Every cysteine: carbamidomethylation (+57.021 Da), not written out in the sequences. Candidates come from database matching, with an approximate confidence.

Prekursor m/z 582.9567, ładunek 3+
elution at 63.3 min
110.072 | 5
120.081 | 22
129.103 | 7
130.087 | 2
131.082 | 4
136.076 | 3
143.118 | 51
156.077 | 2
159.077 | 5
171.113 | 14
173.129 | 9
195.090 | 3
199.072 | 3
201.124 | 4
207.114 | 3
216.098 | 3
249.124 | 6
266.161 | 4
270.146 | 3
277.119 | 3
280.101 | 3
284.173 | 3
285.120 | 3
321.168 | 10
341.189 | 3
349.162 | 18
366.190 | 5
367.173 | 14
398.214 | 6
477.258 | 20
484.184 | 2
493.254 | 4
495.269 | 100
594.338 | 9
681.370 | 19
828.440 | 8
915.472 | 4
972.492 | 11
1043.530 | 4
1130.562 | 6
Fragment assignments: 110.072 = immonium H, 120.081 = immonium F, 129.103 = a1, 130.087 = y1-17, 131.082 = internal-SA-28, 159.077 = internal-SA, 173.129 = internal-SI-28, 195.090 = internal-GH, 201.124 = internal-SI, 216.098 = internal-SAG, 266.161 = y2-18, 284.173 = y2, 349.162 = internal-PGGH, 398.214 = y4, 495.269 = y5, 594.338 = y6, 681.370 = y7, 828.440 = y8, 915.472 = y9, 972.492 = y10, 1043.530 = y11, 1130.562 = y12
Suggested sequence: [Carbamyl]-LMESISAGSFSVPGGHK
Reliability: confident
Formula: C75H119N21O25S; Monoisotopic mass: 1745.8407 Da; Mass error: +4.3 ppm; Bonds covered: 10 of 16; Source protein: Guanylate-binding protein 6 (GBP6, Q6ZN66); Residues: 417-433; Organism: Homo sapiens; Precursor neutral mass: 1745.848 Da; Order not fixed by the main ion series: L1-I5, H16-K17

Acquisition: The sample originates from Homo sapiens. Tandem mass spectra were obtained by HCD.